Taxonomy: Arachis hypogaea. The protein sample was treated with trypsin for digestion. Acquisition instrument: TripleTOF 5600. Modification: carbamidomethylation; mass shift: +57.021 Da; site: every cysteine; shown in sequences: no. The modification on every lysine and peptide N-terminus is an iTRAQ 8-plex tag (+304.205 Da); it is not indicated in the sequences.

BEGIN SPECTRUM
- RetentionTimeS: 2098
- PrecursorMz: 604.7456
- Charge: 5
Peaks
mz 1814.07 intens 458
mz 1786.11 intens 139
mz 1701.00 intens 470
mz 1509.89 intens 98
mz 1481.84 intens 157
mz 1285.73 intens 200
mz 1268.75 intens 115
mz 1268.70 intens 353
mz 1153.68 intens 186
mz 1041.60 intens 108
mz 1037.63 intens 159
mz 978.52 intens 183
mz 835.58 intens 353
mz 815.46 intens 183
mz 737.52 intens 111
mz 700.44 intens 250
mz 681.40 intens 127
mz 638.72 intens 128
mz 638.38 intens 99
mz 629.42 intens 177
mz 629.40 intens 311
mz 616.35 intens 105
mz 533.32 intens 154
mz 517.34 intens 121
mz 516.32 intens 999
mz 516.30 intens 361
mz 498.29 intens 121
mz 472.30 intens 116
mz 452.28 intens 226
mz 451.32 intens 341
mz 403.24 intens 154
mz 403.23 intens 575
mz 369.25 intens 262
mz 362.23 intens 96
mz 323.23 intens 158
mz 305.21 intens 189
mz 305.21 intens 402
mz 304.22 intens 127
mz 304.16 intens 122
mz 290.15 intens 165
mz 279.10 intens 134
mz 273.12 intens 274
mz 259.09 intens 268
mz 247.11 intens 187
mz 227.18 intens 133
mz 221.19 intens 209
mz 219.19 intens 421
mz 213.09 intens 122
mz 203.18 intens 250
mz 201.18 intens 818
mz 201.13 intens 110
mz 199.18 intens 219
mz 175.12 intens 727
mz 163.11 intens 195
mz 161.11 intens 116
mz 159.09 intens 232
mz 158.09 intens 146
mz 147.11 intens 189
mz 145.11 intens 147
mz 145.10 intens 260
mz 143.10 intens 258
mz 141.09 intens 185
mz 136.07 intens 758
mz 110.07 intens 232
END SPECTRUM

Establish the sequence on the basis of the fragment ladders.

The uncharged mass of the precursor at m/z 604.7456 (5+) is 3018.692 Da.

Here is the y series, read from the C-terminus and starting from water plus a proton (19.018):
y1 175.12: +156.10 = R
y2 290.15: +115.03 = D
y3 403.23: +113.08 = L/I
y4 516.32: +113.09 = L/I
y5 629.40: +113.08 = L/I
y6 700.44: +71.04 = A
y7 815.46: +115.02 = D
y8 978.52: +163.06 = Y
MH+ exceeds the last y ion by 2041.18, corresponding to residues not identified by this step

Starting from a proton (1.007), the b series reads from the N-terminus:
b1 737.52: +736.51 = K(+304.21) with the terminal +304.21
b 1153.68: +416.16 = residues not identified by this step
b 1268.70: +115.02 = D
b 1701.00: +432.30 = K(+304.21)
b 1814.07: +113.07 = L/I

From b 1814.07, y 978.52 and the neutral mass: 228.12 = a mass that would fit D + L/I, or E + V

Putting the steps together: K<gap 416.16>DKL<gap 228.12>YDALLLDR. This is not a full sequence. L is written for L/I.

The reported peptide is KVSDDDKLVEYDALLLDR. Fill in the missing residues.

416.16 Da is VSDD, whose residues add up to 416.154.
228.12 Da is VE, whose residues add up to 228.111.
Calculated mass 3018.701 Da; observed 3018.692 Da.

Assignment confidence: near certain, 99%
Peaks accounted for: 136.07 Y immonium, 158.09 y_1-NH3, 175.12 y_1, 199.18 int LL-CO, 227.18 int LL, 273.12 y_2-NH3, 279.10 int YD, 290.15 y_2, 369.25 b_1(2+), 403.23 y_3, 516.32 y_4, 629.40 y_5, 638.38 b_9(3+), 681.40 b_10(3+), 700.44 y_6, 737.52 b_1, 815.46 y_7, 978.52 y_8, 1153.68 b_5, 1268.70 b_6, 1701.00 b_7, 1814.07 b_8